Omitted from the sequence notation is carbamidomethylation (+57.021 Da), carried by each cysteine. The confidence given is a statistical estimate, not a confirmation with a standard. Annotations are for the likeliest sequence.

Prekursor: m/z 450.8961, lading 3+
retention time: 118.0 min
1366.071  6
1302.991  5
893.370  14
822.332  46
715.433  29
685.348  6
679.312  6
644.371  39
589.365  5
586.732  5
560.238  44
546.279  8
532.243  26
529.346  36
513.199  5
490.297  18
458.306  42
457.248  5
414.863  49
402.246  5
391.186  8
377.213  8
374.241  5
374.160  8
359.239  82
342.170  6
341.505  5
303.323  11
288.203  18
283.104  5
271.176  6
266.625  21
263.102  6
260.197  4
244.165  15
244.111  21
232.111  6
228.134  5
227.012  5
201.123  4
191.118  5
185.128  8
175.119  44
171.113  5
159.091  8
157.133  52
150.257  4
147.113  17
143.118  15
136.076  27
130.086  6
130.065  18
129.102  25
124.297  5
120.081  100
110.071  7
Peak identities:
Imm-F	120.081
y3	359.239
int(AL-28)	157.133
b6	822.332
y1	175.119
b4	560.238
y4	458.306
y6	644.371
y5	529.346
b9^2	532.243
y2	288.203
int(AV-28)	143.118
b7	893.370
Imm-W	159.091
b3	374.160
int(AL)	185.128
int(FD)	263.102
y2-17	271.176
int(AV)	171.113
Proposed peptide: RCGWFDAVALR
Chance of being right: 99%
Lower-ranked matches: n/a
Theoretical neutral mass: 1349.6663 Da
Share of listed intensity explained: 60%
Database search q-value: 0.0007
Precursor neutral mass: 1349.666 Da

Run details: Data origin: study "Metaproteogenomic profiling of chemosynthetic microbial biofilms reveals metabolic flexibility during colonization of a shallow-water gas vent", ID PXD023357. Experimental condition: organism: microbial mat metagenome (Epsilon- and Gammaproteobacteria); material: filamentous microbial biofilm; setting: shallow-water marine gas vent, about 3 m depth; extract: total protein, Laemmli buffer and urea, in-gel trypsin digest; method: label-free nanoLC-MS/MS, C18, Q Exactive HF, data-dependent acquisition. Peptides were generated by digestion with trypsin.